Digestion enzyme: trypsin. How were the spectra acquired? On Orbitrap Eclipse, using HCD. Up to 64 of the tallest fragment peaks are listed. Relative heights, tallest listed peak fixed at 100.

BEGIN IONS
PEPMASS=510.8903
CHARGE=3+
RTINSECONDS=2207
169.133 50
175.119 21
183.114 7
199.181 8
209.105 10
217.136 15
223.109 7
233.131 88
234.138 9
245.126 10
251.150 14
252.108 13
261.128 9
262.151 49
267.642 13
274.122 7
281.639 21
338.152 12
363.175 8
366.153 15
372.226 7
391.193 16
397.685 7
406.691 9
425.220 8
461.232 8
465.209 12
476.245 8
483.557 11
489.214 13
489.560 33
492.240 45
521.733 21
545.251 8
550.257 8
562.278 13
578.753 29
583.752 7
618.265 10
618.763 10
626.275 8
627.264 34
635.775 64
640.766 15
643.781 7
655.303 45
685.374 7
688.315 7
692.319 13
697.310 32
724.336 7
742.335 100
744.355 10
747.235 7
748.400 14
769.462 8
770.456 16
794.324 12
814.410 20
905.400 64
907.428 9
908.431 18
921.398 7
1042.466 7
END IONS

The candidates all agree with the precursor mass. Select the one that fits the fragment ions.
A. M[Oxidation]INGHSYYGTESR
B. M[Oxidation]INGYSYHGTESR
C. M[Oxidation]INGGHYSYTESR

M[Oxidation]INGGHYSYTESR (C). Number of matched b and y ions: 8 for A, 8 for B and 15 for C.

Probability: 0.99
Peak assignments:
y6+: 742.335
a2+: 233.131
y7+: 905.400
y11++: 635.775
y2+: 262.151
y5+: 655.303
y4+: 492.240
y11-NH3++: 627.264
precursor-CH4SO+++: 489.560
y10++: 578.753
y8++: 521.733
y1+: 175.119
y3+: 391.193
internal NGGH: 366.153
b5+: 489.214
internal GGH: 252.108
y12++: 692.319
y2-NH3+: 245.126
b2+: 261.128
b6+: 626.275
y8+: 1042.466